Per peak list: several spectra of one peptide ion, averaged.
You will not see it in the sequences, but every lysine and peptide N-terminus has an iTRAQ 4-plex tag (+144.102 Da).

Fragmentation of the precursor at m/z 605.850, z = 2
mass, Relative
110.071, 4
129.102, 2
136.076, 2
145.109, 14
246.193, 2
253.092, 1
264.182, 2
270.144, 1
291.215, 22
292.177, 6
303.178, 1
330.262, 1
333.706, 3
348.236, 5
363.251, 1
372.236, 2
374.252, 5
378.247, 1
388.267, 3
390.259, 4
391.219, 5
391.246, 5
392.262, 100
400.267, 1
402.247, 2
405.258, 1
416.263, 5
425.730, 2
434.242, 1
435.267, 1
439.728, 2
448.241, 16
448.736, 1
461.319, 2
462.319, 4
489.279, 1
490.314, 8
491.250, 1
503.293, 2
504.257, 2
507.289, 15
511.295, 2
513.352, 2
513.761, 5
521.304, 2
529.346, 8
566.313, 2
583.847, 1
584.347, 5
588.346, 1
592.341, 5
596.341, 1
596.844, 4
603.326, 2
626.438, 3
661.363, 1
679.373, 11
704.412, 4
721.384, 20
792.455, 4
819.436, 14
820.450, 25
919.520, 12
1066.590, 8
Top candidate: FVVDVDTK - 99%
Elemental formula: C50[13C]6H91N11[15N]2O16
Calculated mass: 1209.6849 Da
Residues the ladder does not order: D4-V5
Peaks accounted for:
* 145.11 = intact tag
* 264.18 = a1
* 291.22 = y1
* 292.18 = b1
* 363.25 = a2
* 374.25 = y2-H2O
* 391.25 = b2
* 392.26 = y2
* 462.32 = a3
* 489.28 = y3-H2O
* 490.31 = b3
* 507.29 = y3
* 588.35 = y4-H2O
* 596.84 = prec-H2O++
* 704.41 = b5
* 721.38 = y5
* 819.44 = b6
* 820.45 = y6
* 919.52 = y7

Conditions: The specimen is from Plasmodium falciparum. Fragmented using HCD.